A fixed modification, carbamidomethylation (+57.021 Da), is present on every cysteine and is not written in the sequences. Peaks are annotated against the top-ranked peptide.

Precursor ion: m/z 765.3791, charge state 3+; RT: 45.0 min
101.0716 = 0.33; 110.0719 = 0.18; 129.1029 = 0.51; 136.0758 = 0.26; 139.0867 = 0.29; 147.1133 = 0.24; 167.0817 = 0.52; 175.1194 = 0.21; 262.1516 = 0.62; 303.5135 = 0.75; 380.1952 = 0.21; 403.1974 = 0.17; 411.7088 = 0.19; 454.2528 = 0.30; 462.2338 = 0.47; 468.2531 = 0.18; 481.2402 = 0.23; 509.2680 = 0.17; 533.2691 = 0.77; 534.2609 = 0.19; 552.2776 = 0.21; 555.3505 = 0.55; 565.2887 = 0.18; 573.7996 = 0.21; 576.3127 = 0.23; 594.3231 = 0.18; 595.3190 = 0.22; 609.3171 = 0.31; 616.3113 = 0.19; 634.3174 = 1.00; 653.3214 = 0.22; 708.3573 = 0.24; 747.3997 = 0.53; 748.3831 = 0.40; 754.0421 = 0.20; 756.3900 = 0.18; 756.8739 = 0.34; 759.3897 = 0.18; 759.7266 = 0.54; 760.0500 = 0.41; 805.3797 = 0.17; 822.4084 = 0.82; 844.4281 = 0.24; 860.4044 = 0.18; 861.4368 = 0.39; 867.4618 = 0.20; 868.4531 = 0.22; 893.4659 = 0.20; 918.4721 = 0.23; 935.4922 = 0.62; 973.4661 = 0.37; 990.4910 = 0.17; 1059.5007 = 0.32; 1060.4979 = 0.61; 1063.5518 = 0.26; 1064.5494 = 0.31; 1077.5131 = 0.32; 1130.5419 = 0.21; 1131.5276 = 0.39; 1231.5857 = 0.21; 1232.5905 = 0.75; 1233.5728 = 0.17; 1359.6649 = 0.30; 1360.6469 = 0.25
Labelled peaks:
175.12,y_1
262.15,y_2
462.23,y_4
533.27,y_5
634.32,y_6
747.40,y_7
861.44,y_8
990.49,y_9
1077.51,y_10
1231.59,y_12
616.31,y_12²⁺
1359.66,y_13
380.20,b_3
481.24,b_4
594.32,b_5
708.36,b_6
822.41,b_7
411.71,b_7²⁺
935.49,b_8
468.25,b_8²⁺
1063.55,b_9
573.80,b_10²⁺
609.32,b_11²⁺
1060.50,b_20²⁺
844.43,y_8-NH3
973.47,y_9-NH3
1059.50,y_10-H2O
1130.54,y_11-H2O
1131.53,y_11-NH3
576.31,b_5-H2O
805.38,b_7-NH3
403.20,b_7-NH3²⁺
918.47,b_8-NH3
565.29,b_10-NH3²⁺
759.39,precursor-H2O³⁺
101.07,imm Q
110.07,imm H
1064.55,b_9+i
Rank 1: LEHTINNLQT(-h2o)ASENLTAAESR (85%)
Modifications: dehydration on T10; Theoretical neutral mass: 2293.1299 Da; Matched intensity: 60%; Backbone bonds with an ion: 17 of 20; Neutral mass: 2293.115 Da

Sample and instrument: The sample derives from Cohnella sp. The protein sample was treated with trypsin for digestion. Run on Q Exactive HF, fragmented with HCD.